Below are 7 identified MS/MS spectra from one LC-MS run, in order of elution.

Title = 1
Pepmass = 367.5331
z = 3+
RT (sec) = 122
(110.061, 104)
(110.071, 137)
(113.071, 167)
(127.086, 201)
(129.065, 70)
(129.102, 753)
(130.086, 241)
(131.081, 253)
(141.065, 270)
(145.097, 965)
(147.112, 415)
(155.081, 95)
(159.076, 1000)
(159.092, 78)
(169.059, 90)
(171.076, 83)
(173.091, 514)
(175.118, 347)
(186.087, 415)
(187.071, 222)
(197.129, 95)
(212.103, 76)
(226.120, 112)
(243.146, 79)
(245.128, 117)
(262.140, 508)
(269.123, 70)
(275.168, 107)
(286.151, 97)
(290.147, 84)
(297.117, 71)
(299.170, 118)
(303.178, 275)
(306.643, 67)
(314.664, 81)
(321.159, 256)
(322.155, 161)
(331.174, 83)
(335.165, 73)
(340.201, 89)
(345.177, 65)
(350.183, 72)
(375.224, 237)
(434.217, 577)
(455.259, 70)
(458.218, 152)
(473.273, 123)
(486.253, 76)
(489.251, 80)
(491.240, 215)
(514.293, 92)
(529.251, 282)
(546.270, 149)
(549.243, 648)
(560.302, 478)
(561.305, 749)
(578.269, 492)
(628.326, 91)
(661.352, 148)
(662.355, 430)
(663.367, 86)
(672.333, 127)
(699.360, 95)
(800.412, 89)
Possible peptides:
  KTATAVAHC[+71.0371]K: 90%
Peak assignments:
147.112 y1
321.159 y2
458.218 y3
529.251 y4
628.326 y5
314.664 y5++
699.360 y6
350.183 y6++
800.412 y7
473.273 b5
129.102 y1-H2O
130.086 y1-NH3
455.259 b5-H2O
110.071 H immonium

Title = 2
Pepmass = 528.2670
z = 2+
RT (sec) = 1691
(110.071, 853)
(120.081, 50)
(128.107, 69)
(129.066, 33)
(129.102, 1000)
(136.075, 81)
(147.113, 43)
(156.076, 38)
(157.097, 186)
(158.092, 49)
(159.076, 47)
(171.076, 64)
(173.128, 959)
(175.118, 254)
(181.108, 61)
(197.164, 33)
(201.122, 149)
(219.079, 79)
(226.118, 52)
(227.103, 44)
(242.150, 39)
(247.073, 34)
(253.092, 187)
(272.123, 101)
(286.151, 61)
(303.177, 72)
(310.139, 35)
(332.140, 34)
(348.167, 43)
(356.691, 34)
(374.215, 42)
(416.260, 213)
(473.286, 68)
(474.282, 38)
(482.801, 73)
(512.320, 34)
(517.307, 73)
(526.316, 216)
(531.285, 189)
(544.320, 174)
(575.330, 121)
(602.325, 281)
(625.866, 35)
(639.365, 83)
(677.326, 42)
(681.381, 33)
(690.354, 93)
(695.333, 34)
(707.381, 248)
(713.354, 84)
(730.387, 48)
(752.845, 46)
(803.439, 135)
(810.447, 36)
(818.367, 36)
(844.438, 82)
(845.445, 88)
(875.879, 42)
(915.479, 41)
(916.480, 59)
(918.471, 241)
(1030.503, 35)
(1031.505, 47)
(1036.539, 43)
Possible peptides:
  HDLDLIC[+71.0371]R: 90%
Peak assignments:
175.118 y1
575.330 y4
690.354 y5
803.439 y6
918.471 y7
253.092 b2
158.092 y1-NH3
332.140 y2-NH3
348.167 b3-H2O
110.071 H immonium

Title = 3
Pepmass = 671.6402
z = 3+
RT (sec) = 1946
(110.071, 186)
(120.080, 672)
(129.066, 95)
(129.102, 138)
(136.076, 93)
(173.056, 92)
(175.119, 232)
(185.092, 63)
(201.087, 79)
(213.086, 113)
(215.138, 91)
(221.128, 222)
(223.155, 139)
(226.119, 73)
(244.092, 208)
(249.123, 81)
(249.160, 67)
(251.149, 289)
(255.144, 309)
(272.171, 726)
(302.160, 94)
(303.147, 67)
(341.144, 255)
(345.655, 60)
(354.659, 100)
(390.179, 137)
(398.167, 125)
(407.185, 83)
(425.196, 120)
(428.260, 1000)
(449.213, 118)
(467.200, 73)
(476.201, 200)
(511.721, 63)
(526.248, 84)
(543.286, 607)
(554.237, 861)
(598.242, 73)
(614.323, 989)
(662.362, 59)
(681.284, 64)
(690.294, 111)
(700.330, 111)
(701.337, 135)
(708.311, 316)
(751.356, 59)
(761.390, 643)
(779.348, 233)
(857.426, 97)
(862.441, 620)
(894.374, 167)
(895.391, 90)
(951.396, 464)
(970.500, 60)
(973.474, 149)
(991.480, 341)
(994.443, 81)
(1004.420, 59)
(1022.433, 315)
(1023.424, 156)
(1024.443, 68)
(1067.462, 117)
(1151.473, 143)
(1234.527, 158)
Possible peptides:
  HLC[+71.0371]EPGADGAETFADGVPR: 90%
Peak assignments:
175.119 y1
272.171 y2
428.260 y4
543.286 y5
614.323 y6
761.390 y7
862.441 y8
991.480 y9
251.149 b2
425.196 b3
554.237 b4
708.311 b6
354.659 b6++
779.348 b7
390.179 b7++
894.374 b8
951.396 b9
476.201 b9++
1022.433 b10
511.721 b10++
1151.473 b11
255.144 y2-NH3
973.474 y9-H2O
407.185 b3-H2O
690.294 b6-H2O
345.655 b6-H2O++
467.200 b9-H2O++
1004.420 b10-H2O
223.155 a2
751.356 a7
994.443 a10
129.066 GA internal
173.056 DG internal
201.087 AE internal
221.128 TF-CO internal
226.119 PGA internal
244.092 GAD internal
249.123 TF internal
341.144 PGAD internal
398.167 PGADG internal
110.071 H immonium
120.080 F immonium

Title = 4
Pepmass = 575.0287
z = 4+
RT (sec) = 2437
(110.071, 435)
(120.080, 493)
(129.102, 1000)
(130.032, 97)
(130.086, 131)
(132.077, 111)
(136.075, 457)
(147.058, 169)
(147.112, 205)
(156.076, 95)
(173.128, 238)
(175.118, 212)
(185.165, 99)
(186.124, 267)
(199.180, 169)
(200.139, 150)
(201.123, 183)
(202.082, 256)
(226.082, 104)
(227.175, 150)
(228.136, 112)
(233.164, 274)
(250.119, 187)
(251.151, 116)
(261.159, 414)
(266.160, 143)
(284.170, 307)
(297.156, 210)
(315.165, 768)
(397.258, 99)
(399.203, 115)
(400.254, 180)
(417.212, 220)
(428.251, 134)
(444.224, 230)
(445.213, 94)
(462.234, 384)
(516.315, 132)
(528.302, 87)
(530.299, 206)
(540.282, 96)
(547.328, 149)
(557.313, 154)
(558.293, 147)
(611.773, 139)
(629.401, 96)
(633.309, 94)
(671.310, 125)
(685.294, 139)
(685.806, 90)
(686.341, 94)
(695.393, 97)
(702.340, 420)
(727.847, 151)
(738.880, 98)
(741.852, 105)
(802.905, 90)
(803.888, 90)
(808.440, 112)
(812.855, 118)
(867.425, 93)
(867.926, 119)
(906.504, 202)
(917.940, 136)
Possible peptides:
  GKNYTEEEDRFLIC[+71.0371]MLHK: 90%
Peak assignments:
147.112 y1
284.170 y2
397.258 y3
528.302 y4
702.340 y5
802.905 y12++
867.425 y13++
917.940 y14++
186.124 b2
611.773 b10++
685.294 b11++
741.852 b12++
129.102 y1-H2O
130.086 y1-NH3
266.160 y2-H2O
445.213 b4-H2O
110.071 H immonium
120.080 F immonium
136.075 Y immonium
867.926 y13++ iso1

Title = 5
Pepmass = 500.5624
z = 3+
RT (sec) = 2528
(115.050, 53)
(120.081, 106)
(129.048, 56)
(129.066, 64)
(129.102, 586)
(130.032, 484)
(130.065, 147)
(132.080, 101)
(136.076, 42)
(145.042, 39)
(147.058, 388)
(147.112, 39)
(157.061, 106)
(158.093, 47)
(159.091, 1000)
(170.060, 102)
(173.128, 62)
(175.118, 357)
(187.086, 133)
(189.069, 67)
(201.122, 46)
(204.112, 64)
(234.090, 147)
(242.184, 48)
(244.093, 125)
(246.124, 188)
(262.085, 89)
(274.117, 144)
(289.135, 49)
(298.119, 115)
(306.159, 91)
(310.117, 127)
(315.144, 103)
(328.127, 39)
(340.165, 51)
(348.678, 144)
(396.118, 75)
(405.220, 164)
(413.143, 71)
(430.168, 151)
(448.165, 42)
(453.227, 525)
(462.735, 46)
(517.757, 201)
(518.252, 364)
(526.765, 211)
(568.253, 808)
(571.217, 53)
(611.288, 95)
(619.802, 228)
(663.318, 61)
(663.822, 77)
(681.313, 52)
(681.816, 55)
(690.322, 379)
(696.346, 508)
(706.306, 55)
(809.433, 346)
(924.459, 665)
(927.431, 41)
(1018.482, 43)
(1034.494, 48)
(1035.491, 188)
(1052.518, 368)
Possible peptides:
  C[+71.0371]SWQDLKDFMR: 90%
Peak assignments:
175.118 y1
306.159 y2
453.227 y3
568.253 y4
696.346 y5
348.678 y5++
809.433 y6
405.220 y6++
924.459 y7
462.735 y7++
1052.518 y8
526.765 y8++
619.802 y9++
663.318 y10++
262.085 b2
448.165 b3
158.093 y1-NH3
289.135 y2-NH3
340.165 y5-NH3++
1035.491 y8-NH3
517.757 y8-H2O++
518.252 y8-NH3++
611.288 y9-NH3++
147.058 a1
234.090 a2
242.184 LK internal
244.093 QD internal
246.124 SW-CO internal
274.117 SW internal
315.144 WQ internal
120.081 F immonium
159.091 W immonium
663.822 y10++ iso1

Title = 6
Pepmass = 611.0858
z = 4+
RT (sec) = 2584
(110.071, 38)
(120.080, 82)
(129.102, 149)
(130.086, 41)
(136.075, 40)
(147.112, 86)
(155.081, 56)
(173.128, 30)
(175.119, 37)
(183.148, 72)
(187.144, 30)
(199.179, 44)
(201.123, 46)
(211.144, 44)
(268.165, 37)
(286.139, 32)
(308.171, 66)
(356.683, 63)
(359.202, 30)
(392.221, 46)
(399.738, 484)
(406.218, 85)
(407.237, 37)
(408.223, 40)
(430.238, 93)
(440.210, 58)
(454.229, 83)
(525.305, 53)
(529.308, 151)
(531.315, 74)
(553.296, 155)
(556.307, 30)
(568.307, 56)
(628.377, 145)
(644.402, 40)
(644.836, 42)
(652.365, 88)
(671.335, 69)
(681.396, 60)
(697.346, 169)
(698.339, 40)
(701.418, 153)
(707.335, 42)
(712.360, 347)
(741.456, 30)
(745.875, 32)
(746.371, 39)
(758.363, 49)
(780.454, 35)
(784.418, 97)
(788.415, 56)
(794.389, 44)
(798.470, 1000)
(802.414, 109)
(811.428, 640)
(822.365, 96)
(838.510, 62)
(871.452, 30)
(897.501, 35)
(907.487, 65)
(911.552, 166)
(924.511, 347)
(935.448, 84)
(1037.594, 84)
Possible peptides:
  GLHVVEIREEC[+71.0371]GPLPIVVASPR: 90%
Peak assignments:
175.119 y1
359.202 y3
430.238 y4
529.308 y5
628.377 y6
741.456 y7
838.510 y8
308.171 b3
407.237 b4
697.346 b12++
745.875 b13++
802.414 b14++
907.487 b16++
110.071 H immonium
746.371 b13++ iso1

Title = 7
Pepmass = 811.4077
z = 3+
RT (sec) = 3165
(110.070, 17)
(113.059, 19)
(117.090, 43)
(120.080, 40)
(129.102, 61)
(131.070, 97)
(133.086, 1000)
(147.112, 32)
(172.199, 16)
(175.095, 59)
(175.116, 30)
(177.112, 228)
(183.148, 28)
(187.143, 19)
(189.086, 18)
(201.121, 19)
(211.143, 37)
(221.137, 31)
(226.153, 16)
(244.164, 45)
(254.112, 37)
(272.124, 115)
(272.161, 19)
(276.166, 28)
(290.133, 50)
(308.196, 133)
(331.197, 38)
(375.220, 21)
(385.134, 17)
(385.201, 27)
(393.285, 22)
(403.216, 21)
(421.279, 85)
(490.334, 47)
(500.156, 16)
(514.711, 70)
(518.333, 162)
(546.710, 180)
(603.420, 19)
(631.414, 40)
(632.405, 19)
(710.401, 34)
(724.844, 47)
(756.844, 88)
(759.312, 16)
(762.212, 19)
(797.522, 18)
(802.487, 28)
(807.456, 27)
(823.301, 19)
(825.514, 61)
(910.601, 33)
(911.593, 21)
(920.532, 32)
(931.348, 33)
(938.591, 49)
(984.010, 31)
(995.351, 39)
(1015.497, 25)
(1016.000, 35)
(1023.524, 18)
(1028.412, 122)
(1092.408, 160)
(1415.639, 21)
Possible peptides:
  TSTLPPLPLPPLLPGDDDM[+15.9949]DSPK: 99%
Peak assignments:
147.112 y1
244.164 y2
331.197 y3
823.301 y7
995.351 y9
1092.408 y10
546.710 y10++
1415.639 y13
756.844 y14++
1015.497 y19++
189.086 b2
290.133 b3
403.216 b4
710.401 b7
807.456 b8
920.532 b9
129.102 y1-H2O
226.153 y2-H2O
759.312 y7-CH4SO
1028.412 y10-CH4SO
514.711 y10-CH4SO++
724.844 y14-CH4SO++
272.124 b3-H2O
385.201 b4-H2O
375.220 a4
308.196 LPP internal
385.134 PGDD internal
421.279 LPPL internal
500.156 PGDDD internal
518.333 PPLPL internal
631.414 PLPPLL internal
1016.000 y19++ iso1

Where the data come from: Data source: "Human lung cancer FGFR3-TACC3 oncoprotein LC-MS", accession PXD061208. Organism of origin: Homo sapiens. Recorded for this sample: strain: A549; material: cell lysate immunoprecipitate; genotype: FGFR3 overexpression; extract: anti-FLAG immunoprecipitation. Digest: trypsin. Spectra were acquired by HCD fragmentation; the instrument was Orbitrap Exploris 480.